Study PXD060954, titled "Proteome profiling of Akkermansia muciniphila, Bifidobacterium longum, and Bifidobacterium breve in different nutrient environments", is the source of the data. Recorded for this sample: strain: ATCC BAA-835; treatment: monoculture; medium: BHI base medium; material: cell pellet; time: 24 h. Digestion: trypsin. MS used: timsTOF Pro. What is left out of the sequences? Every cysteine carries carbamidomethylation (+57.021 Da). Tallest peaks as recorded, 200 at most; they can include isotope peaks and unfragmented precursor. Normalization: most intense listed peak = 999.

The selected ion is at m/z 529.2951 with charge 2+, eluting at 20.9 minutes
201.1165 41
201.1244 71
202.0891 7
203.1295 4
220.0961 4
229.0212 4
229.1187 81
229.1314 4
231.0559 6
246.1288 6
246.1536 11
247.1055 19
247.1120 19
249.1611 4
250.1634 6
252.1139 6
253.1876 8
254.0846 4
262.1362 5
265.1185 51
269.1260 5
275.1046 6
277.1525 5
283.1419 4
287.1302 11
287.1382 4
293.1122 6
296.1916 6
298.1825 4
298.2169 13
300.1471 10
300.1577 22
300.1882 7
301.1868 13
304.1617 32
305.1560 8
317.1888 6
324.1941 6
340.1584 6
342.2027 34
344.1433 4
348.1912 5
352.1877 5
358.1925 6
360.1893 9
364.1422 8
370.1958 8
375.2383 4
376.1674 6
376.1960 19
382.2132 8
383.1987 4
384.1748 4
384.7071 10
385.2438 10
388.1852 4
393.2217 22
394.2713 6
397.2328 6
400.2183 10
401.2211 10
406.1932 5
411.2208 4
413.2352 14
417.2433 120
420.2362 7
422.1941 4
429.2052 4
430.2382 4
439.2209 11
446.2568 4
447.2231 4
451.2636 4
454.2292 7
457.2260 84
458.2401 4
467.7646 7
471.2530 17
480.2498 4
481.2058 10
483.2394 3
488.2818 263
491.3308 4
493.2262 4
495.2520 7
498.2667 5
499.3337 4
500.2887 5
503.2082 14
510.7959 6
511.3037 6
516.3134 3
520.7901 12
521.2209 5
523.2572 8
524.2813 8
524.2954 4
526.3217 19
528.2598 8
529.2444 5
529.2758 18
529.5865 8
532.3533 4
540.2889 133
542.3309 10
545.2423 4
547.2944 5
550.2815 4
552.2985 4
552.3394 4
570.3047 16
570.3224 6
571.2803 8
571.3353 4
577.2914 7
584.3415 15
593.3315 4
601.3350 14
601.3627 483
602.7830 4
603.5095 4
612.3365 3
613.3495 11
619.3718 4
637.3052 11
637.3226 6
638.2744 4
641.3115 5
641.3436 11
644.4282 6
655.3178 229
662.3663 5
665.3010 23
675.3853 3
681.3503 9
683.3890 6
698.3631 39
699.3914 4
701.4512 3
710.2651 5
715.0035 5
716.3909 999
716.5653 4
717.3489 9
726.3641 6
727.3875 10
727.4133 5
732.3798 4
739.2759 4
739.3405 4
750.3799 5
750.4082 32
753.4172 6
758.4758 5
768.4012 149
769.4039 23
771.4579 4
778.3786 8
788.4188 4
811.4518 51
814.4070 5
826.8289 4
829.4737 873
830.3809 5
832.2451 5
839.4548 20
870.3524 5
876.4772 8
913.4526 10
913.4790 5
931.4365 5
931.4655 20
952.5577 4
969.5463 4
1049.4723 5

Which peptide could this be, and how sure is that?
DIIDLALER (0.99)

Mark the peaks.
a2: 201.1244
b2: 229.1187
y2-NH3: 287.1302
y5²⁺: 301.1868
y2: 304.1617
b3-H2O: 324.1941
b3: 342.2027
y3-NH3: 400.2183
internal IDLA: 413.2352
y3: 417.2433
b4-H2O: 439.2209
b4: 457.2260
y4-NH3: 471.2530
y4: 488.2818
precursor-NH3²⁺: 520.7901
b5-H2O: 552.2985
b5: 570.3047
y5-NH3: 584.3415
y5: 601.3627
a6: 613.3495
b6: 641.3436
y6: 716.3909
y7-H2O: 811.4518
y7: 829.4737

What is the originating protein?
NUDIX hydrolase (Amuc_0278, B2UMR4), residues 148 to 156.

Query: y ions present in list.
y2, y3, y4, y5, y6 and y7.